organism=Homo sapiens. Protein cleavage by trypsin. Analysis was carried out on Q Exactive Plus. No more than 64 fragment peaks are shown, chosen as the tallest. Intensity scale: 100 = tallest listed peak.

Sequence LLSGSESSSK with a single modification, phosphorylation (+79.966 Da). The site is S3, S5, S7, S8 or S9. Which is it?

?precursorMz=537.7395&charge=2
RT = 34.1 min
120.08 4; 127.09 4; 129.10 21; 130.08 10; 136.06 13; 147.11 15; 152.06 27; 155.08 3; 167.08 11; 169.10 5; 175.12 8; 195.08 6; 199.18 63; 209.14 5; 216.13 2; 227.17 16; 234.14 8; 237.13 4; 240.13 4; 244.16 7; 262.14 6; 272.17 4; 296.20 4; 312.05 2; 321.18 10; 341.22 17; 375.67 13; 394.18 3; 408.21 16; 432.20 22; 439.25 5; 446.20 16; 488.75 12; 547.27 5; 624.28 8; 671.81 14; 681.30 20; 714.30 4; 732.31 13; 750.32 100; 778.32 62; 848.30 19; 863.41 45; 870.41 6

b3 at 394.18, y6 at 624.28 and y7 at 681.30 will fit S3 but will not fit S5. The evidence from y4 at 408.21, y6 at 624.28 and y7 at 681.30 fits S3 and not S7. Judged by y3 at 321.18, y4 at 408.21 and y7 at 681.30, the fit is to S3 and not to S8. Modified at S3: LLS(ph)GSESSSK.

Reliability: 0.99
Identified fragments:
| m/z | ion |
|---|---|
| 750.32 | y8-H3PO4 |
| 199.18 | a2 |
| 863.41 | y9-H3PO4 |
| 432.20 | y9-H3PO4++ |
| 129.10 | y1-H2O |
| 681.30 | y7 |
| 848.30 | y8 |
| 227.17 | b2 |
| 408.21 | y4 |
| 147.11 | y1 |
| 375.67 | y8-H3PO4++ |
| 488.75 | p-H3PO4++ |
| 321.18 | y3 |
| 130.08 | y1-NH3 |
| 234.14 | y2 |
| 624.28 | y6 |
| 296.20 | b3-H3PO4 |
| 394.18 | b3 |
| 216.13 | y2-H2O |